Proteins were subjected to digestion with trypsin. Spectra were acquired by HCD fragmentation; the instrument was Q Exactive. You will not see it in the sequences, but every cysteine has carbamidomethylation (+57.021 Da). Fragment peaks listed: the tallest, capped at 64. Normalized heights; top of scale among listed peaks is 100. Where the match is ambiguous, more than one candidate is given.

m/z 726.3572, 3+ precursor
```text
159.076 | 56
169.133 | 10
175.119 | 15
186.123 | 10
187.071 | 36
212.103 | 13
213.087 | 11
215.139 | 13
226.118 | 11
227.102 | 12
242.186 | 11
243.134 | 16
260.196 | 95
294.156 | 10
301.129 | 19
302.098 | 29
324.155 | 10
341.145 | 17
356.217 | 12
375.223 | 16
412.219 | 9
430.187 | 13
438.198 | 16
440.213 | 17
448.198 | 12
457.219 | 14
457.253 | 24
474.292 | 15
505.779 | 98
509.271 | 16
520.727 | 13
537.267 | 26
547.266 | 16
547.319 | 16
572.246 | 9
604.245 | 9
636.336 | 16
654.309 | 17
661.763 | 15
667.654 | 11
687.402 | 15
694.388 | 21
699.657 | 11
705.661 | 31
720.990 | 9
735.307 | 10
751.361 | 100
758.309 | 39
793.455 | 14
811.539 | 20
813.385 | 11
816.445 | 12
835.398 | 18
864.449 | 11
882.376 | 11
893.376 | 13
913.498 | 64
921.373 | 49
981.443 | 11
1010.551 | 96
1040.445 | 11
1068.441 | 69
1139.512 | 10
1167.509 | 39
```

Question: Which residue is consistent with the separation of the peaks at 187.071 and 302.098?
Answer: Here the gap is 115.027, a match for aspartate (D) with its residue mass of 115.027.

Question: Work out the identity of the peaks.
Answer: 260.196 -> y2, 375.223 -> y3, 474.292 -> y4, 687.402 -> y6, 816.445 -> y7, 913.498 -> y8, 457.253 -> y8^2, 1010.551 -> y9, 505.779 -> y9^2, 187.071 -> b2, 302.098 -> b3, 758.309 -> b7, 921.373 -> b8, 1068.441 -> b9, 1167.509 -> b10, 242.186 -> y2-H2O, 159.076 -> a2, 893.376 -> a8, 1040.445 -> a9, 1139.512 -> a10, 227.102 -> int(PE), 294.156 -> int(GVH), 301.129 -> int(HY), 324.155 -> int(PPE), 341.145 -> int(PEN), 438.198 -> int(PPEN), 440.213 -> int(PENV), 448.198 -> int(HYF), 457.219 -> int(YGVH), 537.267 -> int(PPENV), 547.266 -> int(VHYF), 636.336 -> int(PPENVV), 654.309 -> int(PENVVD)

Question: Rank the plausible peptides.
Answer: DADYGVHYFVPPENVVDLK 99%